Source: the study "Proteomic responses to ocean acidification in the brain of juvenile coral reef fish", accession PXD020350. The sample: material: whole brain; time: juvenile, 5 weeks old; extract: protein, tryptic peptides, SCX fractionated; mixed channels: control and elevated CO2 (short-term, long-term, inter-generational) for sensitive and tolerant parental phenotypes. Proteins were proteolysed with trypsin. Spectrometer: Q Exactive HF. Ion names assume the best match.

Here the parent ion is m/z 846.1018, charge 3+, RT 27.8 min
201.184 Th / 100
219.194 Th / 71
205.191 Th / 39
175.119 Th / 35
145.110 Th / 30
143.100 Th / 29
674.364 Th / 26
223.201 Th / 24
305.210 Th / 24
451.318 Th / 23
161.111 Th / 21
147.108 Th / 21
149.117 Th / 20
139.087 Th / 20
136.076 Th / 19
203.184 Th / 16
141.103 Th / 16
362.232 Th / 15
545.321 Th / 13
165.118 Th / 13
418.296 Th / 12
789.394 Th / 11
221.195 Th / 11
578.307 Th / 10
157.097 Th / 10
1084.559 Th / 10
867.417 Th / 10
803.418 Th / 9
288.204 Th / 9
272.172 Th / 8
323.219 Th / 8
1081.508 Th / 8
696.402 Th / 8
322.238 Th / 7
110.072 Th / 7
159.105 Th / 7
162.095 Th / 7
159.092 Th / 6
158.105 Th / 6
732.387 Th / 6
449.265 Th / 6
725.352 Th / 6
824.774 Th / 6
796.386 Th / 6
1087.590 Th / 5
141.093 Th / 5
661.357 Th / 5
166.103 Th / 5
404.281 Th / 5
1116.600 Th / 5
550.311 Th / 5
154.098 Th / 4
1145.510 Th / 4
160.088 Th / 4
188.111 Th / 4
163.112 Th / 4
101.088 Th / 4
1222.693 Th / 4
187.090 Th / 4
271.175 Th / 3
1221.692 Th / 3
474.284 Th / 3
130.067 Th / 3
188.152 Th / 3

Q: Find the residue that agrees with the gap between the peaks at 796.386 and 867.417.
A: Taking the difference yields 71.031, in agreement with alanine (A), residue mass 71.037.

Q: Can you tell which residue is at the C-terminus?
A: Arginine (R).

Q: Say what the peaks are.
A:
175.119: y1+
288.204: y2+
474.284: y3+
545.321: y4+
674.364: y5+
789.394: y6+
1221.692: y7+
696.402: y9++
362.232: b1+
449.265: b2+
578.307: b3+
725.352: b4+
796.386: b5+
867.417: b6+
1145.510: b8+
271.175: y2-NH3+
732.387: b5-CH4SO+
803.418: b6-CH4SO+
1081.508: b8-CH4SO+
550.311: a3+
824.774: prec-CH4SO+++
136.076: imm(Y)
159.092: imm(W)
1222.693: y7+ isotope

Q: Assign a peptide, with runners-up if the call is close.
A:
1) [iTRAQ8plex]-GSEM[Oxidation]AAYDAVK[iTRAQ8plex]DEAWLR, probability 99%

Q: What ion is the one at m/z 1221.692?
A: That peak, m/z 1221.692, is y7+: the last 7 residues (KDEAWLR), charge 1+.